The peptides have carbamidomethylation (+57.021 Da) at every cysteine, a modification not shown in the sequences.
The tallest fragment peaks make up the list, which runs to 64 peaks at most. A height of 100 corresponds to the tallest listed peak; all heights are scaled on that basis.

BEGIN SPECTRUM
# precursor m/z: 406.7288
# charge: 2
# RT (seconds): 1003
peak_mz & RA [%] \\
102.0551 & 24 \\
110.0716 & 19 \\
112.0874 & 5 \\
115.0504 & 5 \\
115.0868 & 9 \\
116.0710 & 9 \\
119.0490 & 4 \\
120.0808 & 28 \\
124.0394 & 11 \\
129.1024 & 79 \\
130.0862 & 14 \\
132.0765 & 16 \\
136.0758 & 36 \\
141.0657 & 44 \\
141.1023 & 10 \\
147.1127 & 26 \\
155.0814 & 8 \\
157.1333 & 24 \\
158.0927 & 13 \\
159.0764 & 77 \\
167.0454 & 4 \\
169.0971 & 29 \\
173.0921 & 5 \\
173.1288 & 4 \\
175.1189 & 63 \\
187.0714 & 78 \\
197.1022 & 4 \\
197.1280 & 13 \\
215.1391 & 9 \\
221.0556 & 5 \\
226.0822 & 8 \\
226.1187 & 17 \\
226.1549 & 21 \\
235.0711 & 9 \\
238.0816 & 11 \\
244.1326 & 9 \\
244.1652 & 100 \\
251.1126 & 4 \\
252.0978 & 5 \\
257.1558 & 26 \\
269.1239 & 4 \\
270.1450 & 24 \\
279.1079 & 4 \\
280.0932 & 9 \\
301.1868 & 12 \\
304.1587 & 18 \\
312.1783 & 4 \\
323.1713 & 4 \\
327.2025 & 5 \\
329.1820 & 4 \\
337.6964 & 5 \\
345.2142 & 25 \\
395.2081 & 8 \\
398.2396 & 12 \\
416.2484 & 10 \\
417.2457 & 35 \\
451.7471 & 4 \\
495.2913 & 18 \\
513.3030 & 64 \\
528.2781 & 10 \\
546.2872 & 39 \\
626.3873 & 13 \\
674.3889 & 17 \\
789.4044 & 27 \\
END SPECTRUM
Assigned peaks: 147.11: y1 +K, 244.17: y2 +P, 345.21: y3 +T, 416.25: y4 +A, 513.30: y5 +P, 257.16: y5(2+), 626.39: y6 +L, 187.07: b2 +GE, 129.10: y1-18, 130.09: y1-17, 226.15: y2-18, 327.20: y3-18, 398.24: y4-18, 495.29: y5-18, 159.08: a2, 270.15: int PAT, 102.06: imm E
Proposed sequence: GELPATPK - 99%
Formula: C36H61N9O12; Calculated monoisotopic mass: 811.4440 Da; Error: -1.1 ppm; Bond coverage: 6 of 7; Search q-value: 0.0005; Species: Phaeodactylum tricornutum; Residues the ladder does not order: G1-E2

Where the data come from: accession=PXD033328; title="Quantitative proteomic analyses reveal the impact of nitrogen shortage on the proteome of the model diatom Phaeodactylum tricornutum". Source organism: Phaeodactylum tricornutum. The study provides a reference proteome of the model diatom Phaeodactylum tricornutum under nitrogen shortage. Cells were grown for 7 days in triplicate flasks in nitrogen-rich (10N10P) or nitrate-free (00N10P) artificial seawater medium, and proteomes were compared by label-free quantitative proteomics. 20 µg protein stacked in NuPAGE gel, in-gel trypsin digestion, tip-based strong cation exchange into 4 fractions, C18 desalting; nanoLC (Reprosil C18, 140 min gradient) on Q Exactive HF, data-dependent MS/MS. Experimental condition: strain: Pt1 CCMP2561; material: cells; time: 7 days. Proteins were subjected to digestion with trypsin. Instrument: Q Exactive HF (fragmentation by HCD).